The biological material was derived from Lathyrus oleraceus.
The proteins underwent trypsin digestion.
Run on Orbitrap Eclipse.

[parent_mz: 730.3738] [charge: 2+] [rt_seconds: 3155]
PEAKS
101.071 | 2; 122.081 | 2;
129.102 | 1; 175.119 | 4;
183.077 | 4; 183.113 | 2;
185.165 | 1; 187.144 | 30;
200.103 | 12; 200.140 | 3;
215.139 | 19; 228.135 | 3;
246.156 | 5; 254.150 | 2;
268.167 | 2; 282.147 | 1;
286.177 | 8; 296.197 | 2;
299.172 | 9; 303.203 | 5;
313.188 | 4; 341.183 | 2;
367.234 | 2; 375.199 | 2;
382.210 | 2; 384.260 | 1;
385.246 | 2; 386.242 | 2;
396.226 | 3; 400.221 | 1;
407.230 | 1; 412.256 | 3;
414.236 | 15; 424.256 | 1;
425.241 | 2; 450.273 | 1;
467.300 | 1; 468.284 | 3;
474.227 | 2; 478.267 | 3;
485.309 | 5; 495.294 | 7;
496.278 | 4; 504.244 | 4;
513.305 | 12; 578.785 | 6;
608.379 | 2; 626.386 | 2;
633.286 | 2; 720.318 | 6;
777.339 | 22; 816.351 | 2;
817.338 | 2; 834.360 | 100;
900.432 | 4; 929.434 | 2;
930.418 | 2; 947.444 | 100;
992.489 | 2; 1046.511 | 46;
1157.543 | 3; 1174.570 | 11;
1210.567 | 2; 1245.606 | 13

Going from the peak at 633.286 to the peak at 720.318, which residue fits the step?
They sit 87.032 apart, and that matches serine (S) (residue mass 87.032).

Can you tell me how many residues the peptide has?
A total of 14 residues.

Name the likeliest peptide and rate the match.
- TLAQVIGGSEEEAR (confidence 0.99)

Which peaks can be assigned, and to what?
175.119 y1; 246.156 y2; 375.199 y3; 504.244 y4; 633.286 y5; 720.318 y6; 777.339 y7; 834.360 y8; 947.444 y9; 474.227 y9²⁺; 1046.511 y10; 1174.570 y11; 1245.606 y12; 215.139 b2; 286.177 b3; 414.236 b4; 513.305 b5; 626.386 b6; 816.351 y8-H2O; 817.338 y8-NH3; 929.434 y9-H2O; 930.418 y9-NH3; 1157.543 y11-NH3; 578.785 y11-H2O²⁺; 268.167 b3-H2O; 396.226 b4-H2O; 495.294 b5-H2O; 496.278 b5-NH3; 608.379 b6-H2O; 187.144 a2; 386.242 a4; 485.309 a5; 200.103 int AQ; 200.140 int QV-CO; 228.135 int QV; 299.172 int AQV; 313.188 int LAQ; 412.256 int LAQV; 101.071 immonium Q

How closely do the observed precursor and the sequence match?
m/z calculated: 730.3730. Resulting error: +1.1 ppm.

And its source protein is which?
MORF/ORRM1/DAG-like MORF domain-containing protein (KIW84_056708, A0A9D4X185, Pisum sativum), residues 125 to 138.

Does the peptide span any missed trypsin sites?
No.

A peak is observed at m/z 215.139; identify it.
The ion b2 gives the peak at m/z 215.139; it corresponds to the first 2 residues (TL), charge 1+.